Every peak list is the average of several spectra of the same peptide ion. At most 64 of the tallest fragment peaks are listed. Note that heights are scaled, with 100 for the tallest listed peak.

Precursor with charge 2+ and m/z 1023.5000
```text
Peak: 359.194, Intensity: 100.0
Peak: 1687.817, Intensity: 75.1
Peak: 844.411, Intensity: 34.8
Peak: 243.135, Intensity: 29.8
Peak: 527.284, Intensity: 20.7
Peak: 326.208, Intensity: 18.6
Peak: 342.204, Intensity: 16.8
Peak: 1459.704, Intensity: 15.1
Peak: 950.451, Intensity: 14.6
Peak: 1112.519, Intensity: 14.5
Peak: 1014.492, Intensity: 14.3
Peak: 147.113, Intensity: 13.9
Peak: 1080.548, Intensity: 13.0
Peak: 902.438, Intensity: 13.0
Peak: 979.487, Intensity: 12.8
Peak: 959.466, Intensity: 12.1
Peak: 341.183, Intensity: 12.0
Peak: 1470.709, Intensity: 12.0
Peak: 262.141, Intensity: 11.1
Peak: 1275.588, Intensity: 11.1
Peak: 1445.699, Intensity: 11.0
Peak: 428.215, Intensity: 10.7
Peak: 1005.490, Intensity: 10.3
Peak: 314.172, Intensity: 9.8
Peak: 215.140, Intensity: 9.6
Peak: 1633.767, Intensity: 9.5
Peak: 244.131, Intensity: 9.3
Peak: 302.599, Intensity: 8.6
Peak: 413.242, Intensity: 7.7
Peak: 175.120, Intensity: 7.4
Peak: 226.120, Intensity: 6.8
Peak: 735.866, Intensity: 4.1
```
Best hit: LEVAYFDQHRAELDPDK
How sure: high, 99%
PTMs: none; Chemical formula: C91H136N24O30; Calculated mass: 2044.9854 Da; Share of listed intensity explained: 74%; Protein: ATP-binding protein Uup (uup, P43672); Taxon: Escherichia coli; Stretches of unproven order: L1-E2, F6-Q8, H9-E12, L13-D14
Fragment ions: 147.113 y1 | 215.140 a2 | 243.135 b2 | 244.131 y2-H2O | 262.141 y2 | 314.172 int AEL | 341.183 y3-H2O | 342.204 b3 | 359.194 y3 | 413.242 b4 | 844.411 b14²⁺ | 902.438 y15²⁺ | 950.451 b16²⁺ | 1014.492 parent-H2O²⁺ | 1080.548 y9 | 1459.704 b12 | 1470.709 y12 | 1633.767 y13 | 1687.817 b14

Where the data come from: This sample is of Escherichia coli origin. The fragments were produced by HCD.